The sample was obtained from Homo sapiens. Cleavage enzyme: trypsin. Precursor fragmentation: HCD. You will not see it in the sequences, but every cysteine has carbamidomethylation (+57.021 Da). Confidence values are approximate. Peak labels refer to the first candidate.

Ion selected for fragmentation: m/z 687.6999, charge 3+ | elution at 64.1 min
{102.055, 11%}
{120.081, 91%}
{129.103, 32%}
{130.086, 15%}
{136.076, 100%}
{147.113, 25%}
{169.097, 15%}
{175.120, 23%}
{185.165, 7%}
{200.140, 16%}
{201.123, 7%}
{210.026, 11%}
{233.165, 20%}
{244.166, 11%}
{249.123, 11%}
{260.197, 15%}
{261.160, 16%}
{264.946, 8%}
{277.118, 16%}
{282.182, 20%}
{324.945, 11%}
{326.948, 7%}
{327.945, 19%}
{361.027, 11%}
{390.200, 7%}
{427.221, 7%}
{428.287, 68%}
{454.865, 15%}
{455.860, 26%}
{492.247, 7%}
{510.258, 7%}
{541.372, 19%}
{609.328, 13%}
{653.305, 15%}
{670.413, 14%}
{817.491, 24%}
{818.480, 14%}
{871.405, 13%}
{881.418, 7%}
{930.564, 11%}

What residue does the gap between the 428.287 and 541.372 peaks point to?
gap=113.085; residue=leucine or isoleucine (L/I); residue mass=113.084

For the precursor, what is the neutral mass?
Taking the proton mass 1.00728 off the m/z and then multiplying by 3 gives 2060.078 Da.

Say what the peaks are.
{"y1 +K": 147.113, "y2 +L": 260.197, "y4 +PA": 428.287, "y5 +L": 541.372, "y6 +E": 670.413, "y8 +LF": 930.564, "b4": 427.221, "b8": 871.405, "y1-H2O": 129.103, "y1-NH3": 130.086, "b5-H2O": 510.258, "b6-H2O": 609.328, "PA internal": 169.097, "TV internal": 201.123, "LF-CO internal": 233.165, "FE-CO internal": 249.123, "LF internal": 261.160, "FE internal": 277.118, "LPA internal": 282.182, "LFE internal": 390.200, "immonium E": 102.055, "immonium F": 120.081, "immonium Y": 136.076}

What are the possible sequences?
1. N[+0.9840]PLTTVEDPYLFELPALK (99%)